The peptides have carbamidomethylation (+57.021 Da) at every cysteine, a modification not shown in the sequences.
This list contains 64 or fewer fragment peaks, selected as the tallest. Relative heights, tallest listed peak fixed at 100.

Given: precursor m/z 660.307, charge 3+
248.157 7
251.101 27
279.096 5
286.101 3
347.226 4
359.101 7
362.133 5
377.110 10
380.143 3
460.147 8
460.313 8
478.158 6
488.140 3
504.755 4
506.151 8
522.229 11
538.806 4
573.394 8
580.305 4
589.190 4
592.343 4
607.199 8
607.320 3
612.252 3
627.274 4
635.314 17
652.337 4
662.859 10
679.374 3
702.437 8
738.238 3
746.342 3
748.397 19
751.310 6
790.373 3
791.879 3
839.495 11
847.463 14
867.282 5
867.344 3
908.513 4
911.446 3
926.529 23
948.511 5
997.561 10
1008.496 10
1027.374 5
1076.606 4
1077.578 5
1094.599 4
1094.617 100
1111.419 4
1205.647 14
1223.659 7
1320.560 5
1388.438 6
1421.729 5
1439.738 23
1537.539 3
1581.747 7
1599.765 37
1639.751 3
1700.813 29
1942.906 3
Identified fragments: y2 at 248.16 | a2 at 251.10 | b2 at 279.10 | y3 at 347.23 | int TCD-H2O at 359.10 | b3-H2O at 362.13 | int TCD at 377.11 | b3 at 380.14 | y4 at 460.31 | int TCDT at 478.16 | int CDTE at 506.15 | int PASHE at 522.23 | y10-H2O++ at 538.81 | y5 at 573.39 | int PASHEI at 635.31 | y12++ at 662.86 | y6 at 702.44 | b6-H2O at 738.24 | y14-NH3++ at 791.88 | y7 at 839.50 | b7-H2O at 867.28 | y8-H2O at 908.51 | y8 at 926.53 | y9 at 997.56 | y10-H2O at 1076.61 | y10-NH3 at 1077.58 | y10 at 1094.62 | y11-H2O at 1205.65 | y11 at 1223.66 | y13-H2O at 1421.73 | y13 at 1439.74 | y14-H2O at 1581.75 | y14 at 1599.77 | y15 at 1700.81
Possible peptides:
- DYTCDTEPASHEILVTK (confidence 0.99)
Mods: only the fixed ones | Calculated mass: 1977.8990 Da | Intensity explained: 74% | Bonds covered: 14 of 16 | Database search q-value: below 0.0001

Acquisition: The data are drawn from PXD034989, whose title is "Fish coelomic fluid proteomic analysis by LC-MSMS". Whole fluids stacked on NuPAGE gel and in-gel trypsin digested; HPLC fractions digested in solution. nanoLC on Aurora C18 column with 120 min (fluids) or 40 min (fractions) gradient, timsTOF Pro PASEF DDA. For digestion, trypsin was used. MS used: timsTOF Pro.